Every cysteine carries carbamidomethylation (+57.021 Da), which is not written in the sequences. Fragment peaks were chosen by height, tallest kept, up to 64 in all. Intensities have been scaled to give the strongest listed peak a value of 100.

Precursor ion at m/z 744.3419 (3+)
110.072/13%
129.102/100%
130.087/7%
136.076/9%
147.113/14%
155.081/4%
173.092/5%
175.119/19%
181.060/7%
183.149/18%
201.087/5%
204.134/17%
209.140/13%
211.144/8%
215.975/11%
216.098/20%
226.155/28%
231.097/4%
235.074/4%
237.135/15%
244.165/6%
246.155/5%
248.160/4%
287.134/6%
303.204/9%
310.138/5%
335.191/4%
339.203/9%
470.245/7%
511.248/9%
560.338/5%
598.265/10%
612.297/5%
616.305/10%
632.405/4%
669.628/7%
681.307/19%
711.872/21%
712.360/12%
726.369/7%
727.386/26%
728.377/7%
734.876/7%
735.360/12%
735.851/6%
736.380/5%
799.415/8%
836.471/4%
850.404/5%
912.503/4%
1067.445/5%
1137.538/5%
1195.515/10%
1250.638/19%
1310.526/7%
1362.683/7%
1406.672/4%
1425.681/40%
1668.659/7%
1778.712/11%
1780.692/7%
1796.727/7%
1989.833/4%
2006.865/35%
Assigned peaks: y1-18 (129.102), b2 (226.155), y1 (147.113), immonium H (110.072), y16-17 (1778.712), y11 (1195.515), y11^2 (598.265), immonium Y (136.076), y1-17 (130.087), y7 (850.404), y5 (612.297), y3 (335.191), y2 (248.160)
Interpretation: PKPIQGDWNGAGCHTNYSTK - highly likely, 90%
Mods: only the fixed ones | Chemical formula: C96H143N29O31S | Monoisotopic mass: 2230.0226 Da | Mass error: -8.4 ppm | Bond coverage: 7 of 19 | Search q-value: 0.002 | Protein: Glutamine synthetase (LOC100842712, I1J2T4) | Specificity: one end was not made by the enzyme | Residues the ladder does not order: P1-K2, P3-N9, G10-C13, H14-T15, N16-Y17

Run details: Sample organism: Brachypodium distachyon. Sample details: material: leaf; health: healthy; extract: co-immunoprecipitation eluate, in-gel trypsin digest. Cleavage enzyme: trypsin. The instrument in this experiment was Q Exactive HF. The software merged each recognised isotope cluster into one peak at charge 1.